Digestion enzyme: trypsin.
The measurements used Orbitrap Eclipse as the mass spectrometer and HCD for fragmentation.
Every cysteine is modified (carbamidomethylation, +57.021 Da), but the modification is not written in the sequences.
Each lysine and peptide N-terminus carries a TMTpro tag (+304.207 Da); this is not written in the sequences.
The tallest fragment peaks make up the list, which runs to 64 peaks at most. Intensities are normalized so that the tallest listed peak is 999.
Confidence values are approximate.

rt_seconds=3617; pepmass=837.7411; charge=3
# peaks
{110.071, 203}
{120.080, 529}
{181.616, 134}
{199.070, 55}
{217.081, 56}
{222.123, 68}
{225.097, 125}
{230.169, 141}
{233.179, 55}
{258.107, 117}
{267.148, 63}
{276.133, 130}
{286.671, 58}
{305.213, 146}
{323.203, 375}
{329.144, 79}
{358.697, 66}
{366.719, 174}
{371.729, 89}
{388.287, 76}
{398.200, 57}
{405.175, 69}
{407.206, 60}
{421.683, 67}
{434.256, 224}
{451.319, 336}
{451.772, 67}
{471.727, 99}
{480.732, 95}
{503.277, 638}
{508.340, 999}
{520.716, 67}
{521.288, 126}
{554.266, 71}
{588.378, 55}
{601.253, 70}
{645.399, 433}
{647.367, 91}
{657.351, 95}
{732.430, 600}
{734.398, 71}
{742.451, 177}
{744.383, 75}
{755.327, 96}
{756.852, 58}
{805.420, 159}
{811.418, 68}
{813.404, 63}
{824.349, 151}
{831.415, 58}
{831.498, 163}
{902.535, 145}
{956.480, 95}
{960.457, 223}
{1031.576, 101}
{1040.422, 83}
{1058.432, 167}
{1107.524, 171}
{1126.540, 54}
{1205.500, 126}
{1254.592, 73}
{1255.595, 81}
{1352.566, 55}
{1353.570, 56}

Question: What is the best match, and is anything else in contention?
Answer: ES(+79.97)PGSSEFFQEAVSHGK, probability 99%

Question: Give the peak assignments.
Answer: 508.34 = y2, 503.28 = b2-H3PO4, 732.43 = y4, 120.08 = F immonium, 645.40 = y3, 323.20 = y3(2+), 451.32 = y1, 434.26 = b1, 960.46 = b7-H3PO4, 110.07 = H immonium, 366.72 = y4(2+), 1107.52 = b8-H3PO4, 1058.43 = b7, 831.50 = y5, 824.35 = b5-H2O, 305.21 = cleaved tag, 902.54 = y6, 276.13 = int(FQ), 1205.50 = b8, 225.10 = int(SH), 258.11 = int(QE), 1031.58 = y7, 755.33 = b4, 657.35 = b4-H3PO4, 1040.42 = b7-H2O, 1255.60 = b9-H3PO4 iso1, 329.14 = int(QEA), 744.38 = b5-H3PO4, 1254.59 = b9-H3PO4, 601.25 = b2, 405.18 = int(FQE), 451.77 = y6(2+), 831.42 = b6-H3PO4, 217.08 = int(SE), 1353.57 = b9 iso1, 199.07 = int(SE-H2O), 1352.57 = b9

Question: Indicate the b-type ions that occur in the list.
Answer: b1, b2, b4, b7, b8 and b9.

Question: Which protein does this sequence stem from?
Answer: Mesoderm induction early response protein 1 (MIER1, Q8N108), residues 487 to 503.

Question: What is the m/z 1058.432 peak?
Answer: m/z 1058.432 = b7; the first 7 residues (ESPGSSE), charge 1+.

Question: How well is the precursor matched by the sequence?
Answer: Error +1.5 ppm vs. calculated m/z 837.7398.